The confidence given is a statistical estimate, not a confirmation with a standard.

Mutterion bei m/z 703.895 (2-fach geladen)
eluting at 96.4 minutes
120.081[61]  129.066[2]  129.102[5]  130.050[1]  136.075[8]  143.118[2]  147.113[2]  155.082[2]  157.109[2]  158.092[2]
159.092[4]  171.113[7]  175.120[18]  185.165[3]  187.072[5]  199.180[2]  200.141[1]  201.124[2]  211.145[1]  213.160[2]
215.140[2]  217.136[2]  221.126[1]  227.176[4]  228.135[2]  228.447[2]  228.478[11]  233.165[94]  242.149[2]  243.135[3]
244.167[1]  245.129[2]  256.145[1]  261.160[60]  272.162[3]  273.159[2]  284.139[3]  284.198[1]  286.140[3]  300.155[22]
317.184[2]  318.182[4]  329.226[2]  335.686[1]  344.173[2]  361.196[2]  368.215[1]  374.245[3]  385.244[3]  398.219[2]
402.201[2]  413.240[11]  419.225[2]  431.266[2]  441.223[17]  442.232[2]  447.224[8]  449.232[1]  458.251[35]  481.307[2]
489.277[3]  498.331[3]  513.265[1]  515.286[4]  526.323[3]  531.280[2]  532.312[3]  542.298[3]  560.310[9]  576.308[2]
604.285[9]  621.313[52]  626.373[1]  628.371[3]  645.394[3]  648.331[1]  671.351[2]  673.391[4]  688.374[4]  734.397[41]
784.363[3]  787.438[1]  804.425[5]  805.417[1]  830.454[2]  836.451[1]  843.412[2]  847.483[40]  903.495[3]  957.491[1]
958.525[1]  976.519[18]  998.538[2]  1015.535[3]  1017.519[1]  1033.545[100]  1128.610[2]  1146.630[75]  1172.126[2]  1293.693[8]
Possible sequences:
  LFLGELIYPWR (confidence 0.99)
Elemental formula: C71H103N15O15
Bonds covered: 10 of 10
From protein: Isoform 2 of Phosphatidylinositol N-acetylglucosaminyltransferase subunit Q (PIGQ, Q9BRB3-2)
Peaks accounted for: immonium F at 120.081 | immonium Y at 136.075 | internal-LG-CO at 143.118 | y1-H2O at 157.109 | y1-NH3 at 158.092 | immonium W at 159.092 | internal-LG at 171.113 | y1 at 175.120 | internal-GE at 187.072 | internal-LI-CO at 199.180 | internal-EL-CO at 215.140 | internal-LI at 227.176 | a2 at 233.165 | internal-EL at 243.135 | internal-PW-CO at 256.145 | b2 at 261.160 | internal-PW at 284.139 | internal-LGE at 300.155 | internal-FLG at 318.182 | y2-NH3 at 344.173 | y2 at 361.196 | b3 at 374.245 | internal-LGEL at 413.240 | b4 at 431.266 | y3-NH3 at 441.223 | internal-FLGE at 447.224 | y3 at 458.251 | a5 at 532.312 | b5-H2O at 542.298 | b5 at 560.310 | y4-NH3 at 604.285 | y4 at 621.313 | a6 at 645.394 | b6 at 673.391 | y5 at 734.397 | y6-NH3 at 830.454 | y6 at 847.483 | y7 at 976.519 | y8-H2O at 1015.535 | y8 at 1033.545 | y9-H2O at 1128.610 | y9 at 1146.630 | y10 at 1293.693

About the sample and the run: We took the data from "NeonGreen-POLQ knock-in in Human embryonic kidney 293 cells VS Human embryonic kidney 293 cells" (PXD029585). Organism: Homo sapiens. Sample details: strain: HEK-293T; material: nuclear extract; extract: mNeonGreen-Trap immunoprecipitation. Proteins were proteolysed with trypsin. How were the spectra acquired? On Orbitrap Exploris 480, using HCD.